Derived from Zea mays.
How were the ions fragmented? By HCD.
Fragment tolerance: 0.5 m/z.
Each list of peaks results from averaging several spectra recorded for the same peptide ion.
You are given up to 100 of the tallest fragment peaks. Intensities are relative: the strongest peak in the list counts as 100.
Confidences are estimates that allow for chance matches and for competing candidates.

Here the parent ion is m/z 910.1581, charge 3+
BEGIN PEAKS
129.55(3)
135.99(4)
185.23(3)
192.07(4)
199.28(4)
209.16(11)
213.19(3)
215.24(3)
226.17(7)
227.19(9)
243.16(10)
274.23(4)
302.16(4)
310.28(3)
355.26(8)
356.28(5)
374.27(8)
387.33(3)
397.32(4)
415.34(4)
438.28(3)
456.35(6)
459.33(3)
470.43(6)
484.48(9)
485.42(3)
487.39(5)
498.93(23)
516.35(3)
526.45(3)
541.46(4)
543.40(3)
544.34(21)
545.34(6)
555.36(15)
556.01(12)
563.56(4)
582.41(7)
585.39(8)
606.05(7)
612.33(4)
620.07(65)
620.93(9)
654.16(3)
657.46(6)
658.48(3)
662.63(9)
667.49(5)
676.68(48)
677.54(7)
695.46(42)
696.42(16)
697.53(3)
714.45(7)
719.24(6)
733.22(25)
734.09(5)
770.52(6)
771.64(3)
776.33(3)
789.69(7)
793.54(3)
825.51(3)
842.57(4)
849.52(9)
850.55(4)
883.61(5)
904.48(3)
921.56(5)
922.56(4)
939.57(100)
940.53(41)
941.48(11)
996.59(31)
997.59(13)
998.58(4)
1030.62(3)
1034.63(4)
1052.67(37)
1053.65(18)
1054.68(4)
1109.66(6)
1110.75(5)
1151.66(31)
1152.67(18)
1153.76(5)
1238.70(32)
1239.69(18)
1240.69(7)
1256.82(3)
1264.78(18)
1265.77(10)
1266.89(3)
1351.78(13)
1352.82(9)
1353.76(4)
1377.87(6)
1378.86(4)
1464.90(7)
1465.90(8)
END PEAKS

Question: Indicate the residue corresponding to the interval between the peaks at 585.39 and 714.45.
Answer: The gap equals 129.06 and corresponds to glutamate (E), which has a residue mass of 129.04.

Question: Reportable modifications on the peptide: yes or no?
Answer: No, there is none to report.

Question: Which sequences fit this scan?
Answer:
1) AHPEFIPGFLELLIVLPQETSSYK (99%)

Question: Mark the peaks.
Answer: 209.16 b2; 310.28 y2; 397.32 y3; 484.48 y4; 485.42 y4 iso1; 498.93 b9++; 555.36 b10++; 582.41 b5; 585.39 y5; 620.07 b11++; 676.68 b12++; 695.46 b6; 714.45 y6; 733.22 b13++; 789.69 b14++; 842.57 y7; 849.52 b8; 850.55 b8 iso1; 921.56 y8-H2O; 939.57 y8; 940.53 y8 iso1; 996.59 b9; 997.59 b9 iso1; 1034.63 y9-H2O; 1052.67 y9; 1053.65 y9 iso1; 1109.66 b10; 1110.75 b10 iso1; 1151.66 y10; 1152.67 y10 iso1; 1238.70 b11; 1239.69 b11 iso1; 1264.78 y11; 1265.77 y11 iso1; 1351.78 b12; 1352.82 b12 iso1; 1377.87 y12; 1378.86 y12 iso1; 1464.90 b13; 1465.90 b13 iso1

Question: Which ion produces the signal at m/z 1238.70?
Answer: The peak at m/z 1238.70 is assigned to b11, which represents the first 11 residues (AHPEFIPGFLE), charge 1+.

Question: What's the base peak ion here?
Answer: m/z: 939.57 | Ion: y8 | Description: the last 8 residues (PQETSSYK), charge 1+

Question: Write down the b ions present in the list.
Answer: b2, b5, b6, b8, b9, b10, b11, b12, b13 and b14.

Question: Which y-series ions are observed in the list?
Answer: y2, y3, y4, y5, y6, y7, y8, y9, y10, y11 and y12.